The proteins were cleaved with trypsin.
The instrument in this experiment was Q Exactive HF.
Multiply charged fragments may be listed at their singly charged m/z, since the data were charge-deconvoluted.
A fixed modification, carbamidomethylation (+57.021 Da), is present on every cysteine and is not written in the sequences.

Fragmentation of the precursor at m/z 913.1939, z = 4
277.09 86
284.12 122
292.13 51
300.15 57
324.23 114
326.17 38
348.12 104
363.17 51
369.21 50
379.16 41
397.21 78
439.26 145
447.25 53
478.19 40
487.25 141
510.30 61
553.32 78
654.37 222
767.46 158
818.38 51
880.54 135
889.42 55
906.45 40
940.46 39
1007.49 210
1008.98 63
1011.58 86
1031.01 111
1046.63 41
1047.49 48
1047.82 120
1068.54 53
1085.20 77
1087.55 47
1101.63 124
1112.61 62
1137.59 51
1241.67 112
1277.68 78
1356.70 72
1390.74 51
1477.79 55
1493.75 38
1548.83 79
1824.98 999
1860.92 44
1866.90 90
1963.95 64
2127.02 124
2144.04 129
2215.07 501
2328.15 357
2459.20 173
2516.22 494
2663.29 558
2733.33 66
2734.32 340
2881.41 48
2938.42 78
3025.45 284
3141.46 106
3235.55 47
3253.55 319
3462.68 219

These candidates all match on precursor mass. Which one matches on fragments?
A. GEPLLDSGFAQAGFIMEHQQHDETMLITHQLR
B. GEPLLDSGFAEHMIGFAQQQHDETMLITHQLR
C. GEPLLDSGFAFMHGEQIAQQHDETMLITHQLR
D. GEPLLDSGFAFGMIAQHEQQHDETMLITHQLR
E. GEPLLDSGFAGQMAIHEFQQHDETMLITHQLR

GEPLLDSGFAFGMIAQHEQQHDETMLITHQLR, labeled D. Matched ions (b and y): 20 for A, 20 for B, 21 for C, 25 for D and 20 for E.

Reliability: 0.99
Peak identities: y4 (553.32), y5 (654.37), y6 (767.46), y7 (880.54), y8 (1011.58), y9 (1112.61), y10 (1241.67), y11 (1356.70), y12 (1493.75), y17 (2144.04), y18 (2215.07), y19 (2328.15), y20 (2459.20), y21 (2516.22), y22 (2663.29), y23 (2734.32), y24 (2881.41), y25 (2938.42), y26 (3025.45), y27 3+ (1047.49), y28 (3253.55), y28 3+ (1085.20), b3 (284.12), b4 (397.21), b5 (510.30), y15-H2O (1860.92), y17-NH3 (2127.02), y28-H2O (3235.55), a4 (369.21), internal-SGF (292.13), internal-PLL (324.23), internal-SGFA (363.17), internal-PLLD (439.26), y27 3+ 13C (1047.82)